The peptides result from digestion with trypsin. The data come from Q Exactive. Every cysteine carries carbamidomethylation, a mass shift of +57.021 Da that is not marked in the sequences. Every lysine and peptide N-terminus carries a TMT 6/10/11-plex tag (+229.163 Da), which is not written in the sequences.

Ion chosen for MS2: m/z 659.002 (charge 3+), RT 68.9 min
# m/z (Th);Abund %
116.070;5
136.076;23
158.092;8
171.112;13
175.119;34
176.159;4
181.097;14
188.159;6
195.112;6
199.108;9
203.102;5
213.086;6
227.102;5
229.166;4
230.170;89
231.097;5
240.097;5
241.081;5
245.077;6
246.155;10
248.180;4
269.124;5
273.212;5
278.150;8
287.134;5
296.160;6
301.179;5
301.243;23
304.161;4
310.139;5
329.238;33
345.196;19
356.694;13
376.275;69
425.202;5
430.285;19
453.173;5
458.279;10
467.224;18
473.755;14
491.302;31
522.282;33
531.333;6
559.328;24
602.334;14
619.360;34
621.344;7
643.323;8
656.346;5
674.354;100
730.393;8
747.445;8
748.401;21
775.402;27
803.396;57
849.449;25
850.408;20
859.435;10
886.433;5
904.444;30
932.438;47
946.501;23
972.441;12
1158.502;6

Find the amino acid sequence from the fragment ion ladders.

A precursor at m/z 659.002 with charge 3+ means a neutral mass of 1973.984 Da.

Here is the y series, read from the C-terminus and starting from water plus a proton (19.018):
y1 376.275: +357.257 = K(+229.16)
y2 491.302: +115.027 = D
y3 619.360: +128.058 = Q
y4 748.401: +129.041 = E
y5 849.449: +101.048 = T
y6 946.501: +97.052 = P
Step from the final y ion to the whole peptide (MH+): 1028.49 = unidentified residues

Stepping through the b ions from the N-terminus, beginning from a proton (1.007):
b1 329.238: +328.231 = V with the terminal +229.16
b2 430.285: +101.047 = T
b3 559.328: +129.043 = E
b4 674.354: +115.026 = D
b5 803.396: +129.042 = E
b6 932.438: +129.042 = E

From b 932.438, y 946.501 and the neutral mass: 97.06 = P

The peptide in the match is VTEDEEPPTEQDK, at 1973.984 Da by calculation.

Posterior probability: 0.99
Ions assigned: 674.354 = b4; 230.170 = cleaved tag; 376.275 = y1; 803.396 = b5; 932.438 = b6; 619.360 = y3; 329.238 = b1; 522.282 = y7^2+; 491.302 = y2; 904.444 = a6; 775.402 = a5; 849.449 = y5; 559.328 = b3; 946.501 = y6; 301.243 = a1; 748.401 = y4; 430.285 = b2; 181.097 = internal PT-H2O; 602.334 = y3-NH3; 473.755 = y6^2+; 171.112 = internal PT-CO; 246.155 = y2^2+; 199.108 = internal PT; 278.150 = internal PPT-H2O; 730.393 = y4-H2O; 296.160 = internal PPT; 531.333 = a3; 195.112 = internal PP; 213.086 = internal TE-H2O; 245.077 = internal ED; 203.102 = internal TE-CO; 301.179 = y3-H2O^2+; 425.202 = internal EPPT; 656.346 = b4-H2O; 227.102 = internal EP; 231.097 = internal TE